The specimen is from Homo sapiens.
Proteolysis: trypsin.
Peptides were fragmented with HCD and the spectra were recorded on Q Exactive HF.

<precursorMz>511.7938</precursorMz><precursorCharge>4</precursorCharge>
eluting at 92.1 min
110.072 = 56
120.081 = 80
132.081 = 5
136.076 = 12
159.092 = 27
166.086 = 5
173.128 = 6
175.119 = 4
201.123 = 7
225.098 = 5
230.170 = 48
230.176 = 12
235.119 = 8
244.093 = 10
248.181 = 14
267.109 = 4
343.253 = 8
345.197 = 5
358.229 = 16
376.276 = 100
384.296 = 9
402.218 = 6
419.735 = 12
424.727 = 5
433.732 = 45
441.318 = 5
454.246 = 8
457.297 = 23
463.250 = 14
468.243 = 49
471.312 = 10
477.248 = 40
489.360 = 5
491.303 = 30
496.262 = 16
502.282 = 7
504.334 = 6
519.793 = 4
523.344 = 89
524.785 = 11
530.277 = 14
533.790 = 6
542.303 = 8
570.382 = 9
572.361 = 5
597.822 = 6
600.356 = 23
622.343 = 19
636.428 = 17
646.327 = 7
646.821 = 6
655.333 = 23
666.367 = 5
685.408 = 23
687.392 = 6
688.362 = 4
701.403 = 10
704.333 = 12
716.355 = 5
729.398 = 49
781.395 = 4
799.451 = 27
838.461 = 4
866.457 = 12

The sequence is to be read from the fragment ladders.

Neutral precursor mass: 2043.146 Da, from m/z 511.7938 at charge 4+.

For the y series, read from the C-terminus and start from water plus a proton (19.018):
y1 376.276: +357.258 = K(+229.16)
y2 523.344: +147.068 = F
y3 636.428: +113.084 = L/I
Delta (MH+ - last y): 1407.73 = a gap, left open

The b ladder begins at 1.007 (a proton) and is read from the N-terminus:
b1 343.253: +342.246 = L/I with the terminal +229.16
b2 471.312: +128.059 = Q
b3 600.356: +129.044 = E
b4 729.398: +129.042 = E
b5 866.457: +137.059 = H

Across the two ladders, b 866.457 to the complement of y 636.428: 542.28 = a gap, left open

That gives (tmt)-LQEEH(542.28 Da)LFK(tmt); these steps do not settle the rest. Read L as L or I.

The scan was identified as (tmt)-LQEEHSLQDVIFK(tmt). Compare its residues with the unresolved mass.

542.28: SLQDV, 542.270 by calculation
Calculated mass 2043.141 Da; observed 2043.146 Da.

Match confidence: 99%
Explained peaks: imm H 110.072, imm F 120.081, int(SL-CO) 173.128, int(SL) 201.123, int(HS) 225.098, cleaved tag 230.170, int(QD) 244.093, int(EH) 267.109, b1 343.253, y1 376.276, b5-H2O^2 424.727, b5^2 433.732, b6-H2O^2 468.243, b2 471.312, b6^2 477.248, y2 523.344, b7-H2O^2 524.785, b7^2 533.790, a3 572.361, b8^2 597.822, b3 600.356, y3 636.428, b9-H2O^2 646.327, b9-NH3^2 646.821, b9^2 655.333, a4 701.403, b4 729.398, a5 838.461, b5 866.457